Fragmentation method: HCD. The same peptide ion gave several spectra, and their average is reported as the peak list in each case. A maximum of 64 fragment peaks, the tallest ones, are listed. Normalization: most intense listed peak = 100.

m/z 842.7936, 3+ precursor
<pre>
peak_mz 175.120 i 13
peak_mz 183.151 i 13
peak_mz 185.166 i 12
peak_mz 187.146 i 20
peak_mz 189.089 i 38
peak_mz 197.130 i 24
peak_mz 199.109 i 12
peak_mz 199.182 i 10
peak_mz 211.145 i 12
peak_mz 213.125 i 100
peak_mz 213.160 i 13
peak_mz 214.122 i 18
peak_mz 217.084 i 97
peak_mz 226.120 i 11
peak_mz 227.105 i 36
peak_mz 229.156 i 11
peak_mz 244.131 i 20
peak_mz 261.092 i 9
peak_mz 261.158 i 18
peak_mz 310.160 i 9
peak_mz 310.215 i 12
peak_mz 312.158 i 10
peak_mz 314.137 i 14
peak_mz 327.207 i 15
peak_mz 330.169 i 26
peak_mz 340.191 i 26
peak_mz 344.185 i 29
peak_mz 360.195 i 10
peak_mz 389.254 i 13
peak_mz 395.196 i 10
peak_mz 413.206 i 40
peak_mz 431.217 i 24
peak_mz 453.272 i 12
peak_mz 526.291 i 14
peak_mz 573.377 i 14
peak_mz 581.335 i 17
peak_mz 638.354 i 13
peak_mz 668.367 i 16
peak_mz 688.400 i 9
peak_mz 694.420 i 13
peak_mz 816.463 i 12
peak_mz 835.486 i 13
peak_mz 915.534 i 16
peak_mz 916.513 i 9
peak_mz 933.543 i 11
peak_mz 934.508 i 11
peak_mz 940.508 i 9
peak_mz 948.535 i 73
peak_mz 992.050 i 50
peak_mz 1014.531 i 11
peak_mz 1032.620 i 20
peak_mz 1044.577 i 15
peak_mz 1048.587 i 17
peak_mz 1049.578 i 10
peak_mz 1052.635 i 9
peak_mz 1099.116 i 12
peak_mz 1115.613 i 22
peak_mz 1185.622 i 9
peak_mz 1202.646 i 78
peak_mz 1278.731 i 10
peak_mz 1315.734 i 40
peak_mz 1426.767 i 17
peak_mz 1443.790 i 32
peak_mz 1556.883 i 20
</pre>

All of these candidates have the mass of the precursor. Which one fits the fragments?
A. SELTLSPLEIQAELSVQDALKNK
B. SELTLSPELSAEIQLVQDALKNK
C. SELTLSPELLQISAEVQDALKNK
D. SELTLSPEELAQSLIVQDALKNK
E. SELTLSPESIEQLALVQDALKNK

It is C, SELTLSPELLQISAEVQDALKNK. The counts of b and y ions that match are 17 for A, 15 for B, 20 for C, 14 for D and 14 for E.

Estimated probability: 99%
Annotated peaks: 189.089 -> a2, 199.109 -> int(PE-CO), 217.084 -> b2, 227.105 -> int(PE), 244.131 -> y2-NH3, 261.158 -> y2, 312.158 -> b3-H2O, 314.137 -> int(SPE), 330.169 -> b3, 340.191 -> int(PEL), 344.185 -> int(ELT), 389.254 -> y3, 413.206 -> b4-H2O, 431.217 -> b4, 453.272 -> int(PELL), 526.291 -> b5-H2O, 573.377 -> y5, 581.335 -> int(PELLQ), 688.400 -> y6, 694.420 -> int(PELLQI), 816.463 -> y7, 835.486 -> y15++, 915.534 -> y8, 948.535 -> y17++, 992.050 -> y18++, 1044.577 -> y9, 1048.587 -> y19++, 1099.116 -> y20++, 1115.613 -> y10, 1185.622 -> y11-NH3, 1202.646 -> y11, 1315.734 -> y12, 1426.767 -> y13-NH3, 1443.790 -> y13, 1556.883 -> y14